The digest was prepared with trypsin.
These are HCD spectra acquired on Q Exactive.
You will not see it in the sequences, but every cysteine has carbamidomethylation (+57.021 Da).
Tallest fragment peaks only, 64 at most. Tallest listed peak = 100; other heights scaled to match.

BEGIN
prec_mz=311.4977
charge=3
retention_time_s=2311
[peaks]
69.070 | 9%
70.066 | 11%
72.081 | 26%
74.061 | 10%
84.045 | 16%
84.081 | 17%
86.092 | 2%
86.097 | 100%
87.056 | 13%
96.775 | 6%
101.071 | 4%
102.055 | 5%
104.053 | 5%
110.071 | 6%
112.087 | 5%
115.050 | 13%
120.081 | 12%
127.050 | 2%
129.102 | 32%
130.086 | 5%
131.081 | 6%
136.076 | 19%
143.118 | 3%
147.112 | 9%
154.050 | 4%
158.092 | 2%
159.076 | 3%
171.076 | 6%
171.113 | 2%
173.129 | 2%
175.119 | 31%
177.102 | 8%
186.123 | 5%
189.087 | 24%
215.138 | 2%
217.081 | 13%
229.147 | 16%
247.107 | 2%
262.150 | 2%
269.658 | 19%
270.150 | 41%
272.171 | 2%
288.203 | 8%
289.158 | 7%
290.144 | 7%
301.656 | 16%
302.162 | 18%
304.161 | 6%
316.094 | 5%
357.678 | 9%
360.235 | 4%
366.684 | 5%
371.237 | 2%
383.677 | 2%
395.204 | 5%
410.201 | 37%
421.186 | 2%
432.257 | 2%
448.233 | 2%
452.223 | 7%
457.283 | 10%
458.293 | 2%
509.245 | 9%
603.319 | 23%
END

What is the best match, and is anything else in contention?
ISEGNKER
How sure: 0.99

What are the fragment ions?
175.119 (y1), 304.161 (y2), 432.257 (y3), 603.319 (y5), 302.162 (y5++), 366.684 (y6++), 410.201 (y7++), 158.092 (y1-NH3), 357.678 (y6-H2O++), 173.129 (a2), 84.045 (imm(E-H2O)), 84.081 (imm(K-NH3)), 86.097 (imm(L/I)), 87.056 (imm(N)), 102.055 (imm(E)), 112.087 (imm(R-NH3))

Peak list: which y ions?
y1, y2, y3, y5, y6 and y7.

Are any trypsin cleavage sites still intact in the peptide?
missed=1; after K6.

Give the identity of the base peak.
For m/z 86.097, the assignment is imm(L/I): the immonium ion of leucine or isoleucine.

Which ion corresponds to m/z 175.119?
m/z 175.119 is assigned as y1, that is, the last residue (R), charge 1+.